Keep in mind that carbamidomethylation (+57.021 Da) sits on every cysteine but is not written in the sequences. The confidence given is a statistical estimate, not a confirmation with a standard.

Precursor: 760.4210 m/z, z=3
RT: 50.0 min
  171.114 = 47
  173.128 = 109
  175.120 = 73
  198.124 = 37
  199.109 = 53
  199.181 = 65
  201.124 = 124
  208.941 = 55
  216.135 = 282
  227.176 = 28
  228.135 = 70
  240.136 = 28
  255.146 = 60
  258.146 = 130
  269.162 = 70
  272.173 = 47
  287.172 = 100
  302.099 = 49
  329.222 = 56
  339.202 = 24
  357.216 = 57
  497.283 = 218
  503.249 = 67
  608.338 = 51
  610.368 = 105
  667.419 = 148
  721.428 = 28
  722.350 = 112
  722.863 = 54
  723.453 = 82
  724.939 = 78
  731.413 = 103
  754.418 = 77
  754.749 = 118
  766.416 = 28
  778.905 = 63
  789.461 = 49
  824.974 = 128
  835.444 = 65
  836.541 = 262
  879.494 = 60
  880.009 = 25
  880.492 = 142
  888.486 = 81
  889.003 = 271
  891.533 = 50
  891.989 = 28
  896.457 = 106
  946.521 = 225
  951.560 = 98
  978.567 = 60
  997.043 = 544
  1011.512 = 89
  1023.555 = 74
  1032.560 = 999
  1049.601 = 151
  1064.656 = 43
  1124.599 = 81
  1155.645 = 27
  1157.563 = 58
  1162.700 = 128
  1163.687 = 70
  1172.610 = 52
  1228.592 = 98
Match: SKATDQAEDRILDILLPQPR
Chance of being right: 99%
Modified residues: none | Molecular formula: C98H167N29O33 | Monoisotopic mass: 2278.2281 Da | Mass error: +5.7 ppm | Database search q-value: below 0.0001 | Precursor neutral mass: 2278.241 Da | Stretches of unproven order: R10-I11, P17-Q18
Interpreted peaks:
  171.114 = 47 <unassigned>
  173.128 = 109 <unassigned>
  175.120 = 73 <y1>
  198.124 = 37 <b2-H2O>
  199.109 = 53 <b2-NH3>
  199.181 = 65 <IL-CO internal>
  201.124 = 124 <unassigned>
  208.941 = 55 <unassigned>
  216.135 = 282 <b2>
  227.176 = 28 <IL internal>
  228.135 = 70 <unassigned>
  240.136 = 28 <unassigned>
  255.146 = 60 <y2-NH3>
  258.146 = 130 <unassigned>
  269.162 = 70 <b3-H2O>
  272.173 = 47 <y2>
  287.172 = 100 <b3>
  302.099 = 49 <unassigned>
  329.222 = 56 <unassigned>
  339.202 = 24 <LPQ internal>
  357.216 = 57 <unassigned>
  497.283 = 218 <y4>
  503.249 = 67 <b5>
  608.338 = 51 <unassigned>
  610.368 = 105 <y5>
  667.419 = 148 <y11^2>
  721.428 = 28 <unassigned>
  722.350 = 112 <b13^2>
  722.863 = 54 <unassigned>
  723.453 = 82 <y6>
  724.939 = 78 <y12^2>
  731.413 = 103 <y19^3>
  754.418 = 77 <parent-H2O^3>
  754.749 = 118 <parent-NH3^3>
  766.416 = 28 <unassigned>
  778.905 = 63 <b14^2>
  789.461 = 49 <y13^2>
  824.974 = 128 <y14^2>
  835.444 = 65 <b15^2>
  836.541 = 262 <y7>
  879.494 = 60 <unassigned>
  880.009 = 25 <y15-H2O^2>
  880.492 = 142 <y15-NH3^2>
  888.486 = 81 <unassigned>
  889.003 = 271 <y15^2>
  891.533 = 50 <unassigned>
  891.989 = 28 <b16^2>
  896.457 = 106 <unassigned>
  946.521 = 225 <y16^2>
  951.560 = 98 <y8>
  978.567 = 60 <unassigned>
  997.043 = 544 <y17^2>
  1011.512 = 89 <unassigned>
  1023.555 = 74 <y18-H2O^2>
  1032.560 = 999 <y18^2>
  1049.601 = 151 <unassigned>
  1064.656 = 43 <y9>
  1124.599 = 81 <unassigned>
  1155.645 = 27 <unassigned>
  1157.563 = 58 <unassigned>
  1162.700 = 128 <unassigned>
  1163.687 = 70 <unassigned>
  1172.610 = 52 <unassigned>
  1228.592 = 98 <unassigned>

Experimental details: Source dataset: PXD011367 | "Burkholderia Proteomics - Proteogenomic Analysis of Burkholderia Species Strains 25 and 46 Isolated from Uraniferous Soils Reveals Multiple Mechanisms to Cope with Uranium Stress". The sample derives from Burkholderia sp. H5.7(2011). Sample conditions: strain: SRS-46; genome: SAMN08567954; material: cells; treatment: untreated (no uranium); dose: 0 µM uranium; time: 1 day; medium: 4 M medium with 0.04% yeast extract. Protease used: trypsin. The mass spectrometer used for acquisition was Q Exactive.